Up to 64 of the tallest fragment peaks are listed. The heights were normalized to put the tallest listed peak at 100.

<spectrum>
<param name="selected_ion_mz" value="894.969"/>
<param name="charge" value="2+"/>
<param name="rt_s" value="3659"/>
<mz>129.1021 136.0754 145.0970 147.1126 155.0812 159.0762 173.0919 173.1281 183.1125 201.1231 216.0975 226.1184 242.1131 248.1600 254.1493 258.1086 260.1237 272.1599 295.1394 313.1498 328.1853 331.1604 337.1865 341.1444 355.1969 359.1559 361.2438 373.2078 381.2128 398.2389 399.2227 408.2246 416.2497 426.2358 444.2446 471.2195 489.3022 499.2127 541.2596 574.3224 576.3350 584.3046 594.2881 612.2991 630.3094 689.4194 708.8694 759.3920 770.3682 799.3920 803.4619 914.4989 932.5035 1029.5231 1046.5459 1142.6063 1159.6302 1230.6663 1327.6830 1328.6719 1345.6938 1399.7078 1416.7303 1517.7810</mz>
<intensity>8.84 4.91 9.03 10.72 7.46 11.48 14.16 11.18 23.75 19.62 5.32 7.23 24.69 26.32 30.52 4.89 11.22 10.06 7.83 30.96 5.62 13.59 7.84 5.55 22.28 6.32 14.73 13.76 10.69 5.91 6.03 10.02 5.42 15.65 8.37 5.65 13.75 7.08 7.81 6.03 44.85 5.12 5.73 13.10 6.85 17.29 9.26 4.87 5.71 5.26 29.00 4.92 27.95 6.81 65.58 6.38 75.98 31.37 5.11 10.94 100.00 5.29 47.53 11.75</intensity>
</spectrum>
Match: LSATAN(deam)ALNENLSQITK (0.99)
Mods: deamidation on N6
Formula: C75H129N21O29
Theoretical neutral mass: 1787.9265 Da
Bonds covered: 15 of 16
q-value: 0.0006
Taxon: Segatella baroniae
Neutral mass: 1787.923 Da
Residues the ladder does not order: L1-S2
Annotation:
1345.6938  y12
1159.6302  y10
1046.5459  y9
1416.7303  y13
576.3350  y5
1230.6663  y11
254.1493  b3-H2O
803.4619  y7
932.5035  y8
248.1600  y2
242.1131  SAT-H2O internal
183.1125  b2-H2O
355.1969  b4-H2O
201.1231  b2
689.4194  y6
426.2358  b5-H2O
361.2438  y3
173.0919  AT internal
373.2078  b4
489.3022  y4
331.1604  SATA internal
612.2991  b7-H2O
1517.7810  y14
159.0762  SA internal
260.1237  SAT internal
173.1281  a2
1328.6719  y12-NH3
147.1126  y1
272.1599  b3
708.8694  y13^2+
145.0970  AT-CO internal
129.1021  y1-H2O
444.2446  b5
541.2596  b6-H2O
155.0812  AT-H2O internal
630.3094  b7
1029.5231  y9-NH3
1142.6063  y10-NH3
359.1559  ATAN(deam) internal
471.2195  LNEN internal
416.2497  a5
216.0975  SQ internal
1399.7078  y13-NH3
1327.6830  y12-H2O
914.4989  y8-H2O
258.1086  AN(deam)A internal
759.3920  y14^2+

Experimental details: The material is from Segatella baroniae B14. Sample conditions: strain: B14; material: cells; medium: M2-B. Protease used: trypsin. The instrument in this experiment was Q Exactive HF; ions were fragmented by HCD.